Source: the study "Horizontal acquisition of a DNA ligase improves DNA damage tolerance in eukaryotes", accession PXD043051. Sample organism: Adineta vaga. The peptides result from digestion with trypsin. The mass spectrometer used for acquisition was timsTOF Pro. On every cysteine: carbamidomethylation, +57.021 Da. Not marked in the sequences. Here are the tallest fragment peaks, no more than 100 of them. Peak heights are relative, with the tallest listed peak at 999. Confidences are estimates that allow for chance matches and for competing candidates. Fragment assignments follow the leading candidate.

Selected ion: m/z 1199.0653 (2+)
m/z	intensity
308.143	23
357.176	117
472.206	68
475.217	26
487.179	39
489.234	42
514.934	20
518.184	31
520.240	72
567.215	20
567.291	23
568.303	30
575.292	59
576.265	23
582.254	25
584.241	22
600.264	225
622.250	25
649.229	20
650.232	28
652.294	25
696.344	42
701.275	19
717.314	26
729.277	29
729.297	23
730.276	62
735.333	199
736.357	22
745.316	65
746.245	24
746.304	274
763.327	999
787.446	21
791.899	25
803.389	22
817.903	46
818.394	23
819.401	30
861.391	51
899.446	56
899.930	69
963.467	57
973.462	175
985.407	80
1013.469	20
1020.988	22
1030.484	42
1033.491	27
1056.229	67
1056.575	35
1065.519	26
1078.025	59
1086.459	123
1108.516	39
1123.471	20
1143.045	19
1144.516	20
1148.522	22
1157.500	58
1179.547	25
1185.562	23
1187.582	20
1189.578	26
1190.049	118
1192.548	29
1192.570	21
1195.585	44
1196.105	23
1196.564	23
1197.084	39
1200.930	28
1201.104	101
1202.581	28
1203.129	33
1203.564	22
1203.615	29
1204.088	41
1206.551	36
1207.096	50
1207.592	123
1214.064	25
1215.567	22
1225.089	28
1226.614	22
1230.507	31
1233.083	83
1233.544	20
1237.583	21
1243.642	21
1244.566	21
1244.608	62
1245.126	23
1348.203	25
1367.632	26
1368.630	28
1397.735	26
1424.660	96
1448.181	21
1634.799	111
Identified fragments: 763.327 is b6 | 746.304 is b6-NH3 | 600.264 is b5 | 735.333 is a6 | 973.462 is b8 | 1086.459 is y8 | 1190.049 is parent-H2O++ | 357.176 is b3 | 1634.799 is y14 | 1424.660 is y12 | 985.407 is y7 | 520.240 is int IDQY | 472.206 is b4 | 745.316 is b6-H2O | 1157.500 is y9 | 963.467 is y16++ | 899.446 is y15++ | 817.903 is y14++ | 696.344 is y5 | 1030.484 is b9 | 1368.630 is y11 isotope | 1367.632 is y11 | 582.254 is b5-H2O | 567.291 is y4 | 1020.988 is y17++ | 1013.469 is b9-NH3
Top candidate: NEIDQYPIGPLATCEEFICK, 50%; or NEIDQYPIGPIATCEEFICK, 50%
Neutral mass: 2396.116 Da